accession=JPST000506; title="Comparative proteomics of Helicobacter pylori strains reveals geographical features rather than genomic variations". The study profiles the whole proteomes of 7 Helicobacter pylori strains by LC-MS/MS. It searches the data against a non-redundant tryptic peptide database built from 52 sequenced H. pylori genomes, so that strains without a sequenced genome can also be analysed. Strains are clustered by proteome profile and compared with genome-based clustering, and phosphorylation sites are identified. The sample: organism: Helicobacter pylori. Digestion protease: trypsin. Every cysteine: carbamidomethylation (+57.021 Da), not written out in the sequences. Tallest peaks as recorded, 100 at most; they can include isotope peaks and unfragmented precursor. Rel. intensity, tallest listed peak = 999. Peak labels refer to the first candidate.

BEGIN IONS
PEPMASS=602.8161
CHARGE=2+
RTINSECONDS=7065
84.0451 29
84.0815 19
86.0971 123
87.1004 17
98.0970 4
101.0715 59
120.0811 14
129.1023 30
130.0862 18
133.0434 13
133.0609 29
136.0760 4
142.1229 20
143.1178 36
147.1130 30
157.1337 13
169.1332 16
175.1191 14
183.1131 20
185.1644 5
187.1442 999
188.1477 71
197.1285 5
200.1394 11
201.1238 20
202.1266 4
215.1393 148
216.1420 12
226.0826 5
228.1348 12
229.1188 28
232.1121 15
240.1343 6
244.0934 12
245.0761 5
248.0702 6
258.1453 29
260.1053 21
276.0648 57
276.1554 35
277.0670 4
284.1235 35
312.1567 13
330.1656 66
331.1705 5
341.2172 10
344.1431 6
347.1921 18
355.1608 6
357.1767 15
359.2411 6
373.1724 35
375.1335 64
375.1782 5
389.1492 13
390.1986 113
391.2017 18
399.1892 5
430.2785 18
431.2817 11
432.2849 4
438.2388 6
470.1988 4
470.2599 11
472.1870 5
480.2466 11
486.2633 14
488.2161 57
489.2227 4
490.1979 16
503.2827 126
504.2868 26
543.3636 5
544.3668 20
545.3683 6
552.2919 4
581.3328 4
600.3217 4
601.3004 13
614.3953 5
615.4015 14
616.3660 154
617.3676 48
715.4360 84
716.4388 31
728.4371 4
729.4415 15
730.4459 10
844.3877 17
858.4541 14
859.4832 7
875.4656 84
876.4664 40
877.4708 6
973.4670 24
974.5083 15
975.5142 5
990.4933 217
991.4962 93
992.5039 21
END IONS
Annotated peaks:
m/z 147.1130: y1
m/z 276.1554: y2
m/z 390.1986: y3
m/z 503.2827: y4
m/z 616.3660: y5
m/z 715.4360: y6
m/z 875.4656: y7
m/z 438.2388: y7^2
m/z 990.4933: y8
m/z 552.2919: y9^2
m/z 215.1393: b2
m/z 330.1656: b3
m/z 490.1979: b4
m/z 129.1023: y1-H2O
m/z 130.0862: y1-NH3
m/z 258.1453: y2-H2O
m/z 373.1724: y3-NH3
m/z 973.4670: y8-NH3
m/z 197.1285: b2-H2O
m/z 312.1567: b3-H2O
m/z 472.1870: b4-H2O
m/z 187.1442: a2
m/z 200.1394: internal LN-CO
m/z 201.1238: internal LD-CO
m/z 226.0826: internal NE-H2O
m/z 228.1348: internal LN
m/z 229.1188: internal LD
m/z 232.1121: internal CV-CO
m/z 244.0934: internal NE
m/z 248.0702: internal DC-CO
m/z 260.1053: internal CV
m/z 276.0648: internal DC
m/z 341.2172: internal LLN
m/z 357.1767: internal LNE
m/z 375.1335: internal DCV
m/z 389.1492: internal LDC
m/z 470.2599: internal LLNE
m/z 488.2161: internal LDCV
m/z 84.0451: imm E-H2O
m/z 84.0815: imm K-NH3
m/z 86.0971: imm L/I
m/z 133.0434: imm C(cam)
m/z 87.1004: imm L/I 13C
m/z 188.1477: a2 13C
m/z 202.1266: internal LD-CO 13C
m/z 216.1420: b2 13C
m/z 277.0670: internal DC 13C
m/z 331.1705: b3 13C
m/z 391.2017: y3 13C
m/z 489.2227: internal LDCV 13C
m/z 504.2868: y4 13C
m/z 617.3676: y5 13C
m/z 716.4388: y6 13C
m/z 876.4664: y7 13C
m/z 877.4708: y7 13C2
m/z 991.4962: y8 13C
m/z 992.5039: y8 13C2
Matches:
* TLDCVLLNEK (high)
Modifications: only the fixed ones; Calculated monoisotopic mass: 1203.6169 Da; Intensity explained: 85%; Bond coverage: 9 of 9; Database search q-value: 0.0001; Measured neutral mass: 1203.618 Da; Order not shown by the fragments: none